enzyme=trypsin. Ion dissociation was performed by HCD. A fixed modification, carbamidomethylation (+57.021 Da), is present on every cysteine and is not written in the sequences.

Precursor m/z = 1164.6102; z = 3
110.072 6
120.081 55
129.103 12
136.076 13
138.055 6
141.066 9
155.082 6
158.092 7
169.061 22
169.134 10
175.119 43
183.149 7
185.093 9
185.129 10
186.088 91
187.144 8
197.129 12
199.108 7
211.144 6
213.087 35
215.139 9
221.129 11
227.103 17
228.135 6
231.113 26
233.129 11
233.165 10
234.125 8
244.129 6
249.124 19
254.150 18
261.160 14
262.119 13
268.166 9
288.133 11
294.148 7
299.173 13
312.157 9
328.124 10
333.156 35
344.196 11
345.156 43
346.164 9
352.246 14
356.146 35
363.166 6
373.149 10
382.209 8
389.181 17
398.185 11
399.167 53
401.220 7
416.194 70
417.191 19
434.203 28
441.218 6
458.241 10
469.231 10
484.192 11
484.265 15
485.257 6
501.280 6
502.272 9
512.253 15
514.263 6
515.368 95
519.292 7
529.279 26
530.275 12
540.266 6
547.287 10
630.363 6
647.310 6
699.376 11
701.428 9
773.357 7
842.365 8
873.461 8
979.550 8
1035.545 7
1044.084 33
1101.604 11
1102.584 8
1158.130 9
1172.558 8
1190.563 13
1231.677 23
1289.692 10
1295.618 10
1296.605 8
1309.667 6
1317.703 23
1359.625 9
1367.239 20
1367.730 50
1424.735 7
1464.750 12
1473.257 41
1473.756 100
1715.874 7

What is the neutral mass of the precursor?
3490.809 Da; that is (m/z − 1.00728) times 3.

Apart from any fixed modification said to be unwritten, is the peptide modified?
Nope.

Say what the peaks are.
[(175.12, "y1"), (515.37, "y4"), (701.43, "y6"), (979.55, "y16++"), (1044.08, "y17++"), (1101.60, "y18++"), (1158.13, "y19++"), (1231.68, "y20++"), (1317.70, "y22++"), (1367.24, "y23++"), (1424.74, "y24++"), (1473.26, "y25++"), (186.09, "b2"), (333.16, "b3"), (434.20, "b4"), (547.29, "b5"), (1035.55, "y17-NH3++"), (1464.75, "y25-NH3++"), (169.06, "b2-NH3"), (416.19, "b4-H2O"), (529.28, "b5-H2O"), (158.09, "a2"), (519.29, "a5"), (183.15, "int LP-CO"), (185.09, "int PD-CO"), (187.14, "int TL-CO"), (197.13, "int TL-H2O"), (211.14, "int LP"), (213.09, "int PD"), (215.14, "int TL"), (221.13, "int FT-CO"), (231.11, "int FT-H2O"), (233.17, "int FL-CO"), (234.13, "int NF-CO"), (244.13, "int DK"), (249.12, "int FT"), (261.16, "int FL"), (262.12, "int NF"), (312.16, "int PDV"), (345.16, "int NFT-H2O"), (363.17, "int NFT"), (120.08, "imm(F)"), (1367.73, "y23++ 13C"), (1473.76, "y25++ 13C")]

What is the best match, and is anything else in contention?
ANFTLPDVGDFLDEVLFIELQREEADKLVR
How sure: 99%

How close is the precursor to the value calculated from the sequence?
The m/z should be 1164.6067 in theory, so the error is +3.0 ppm.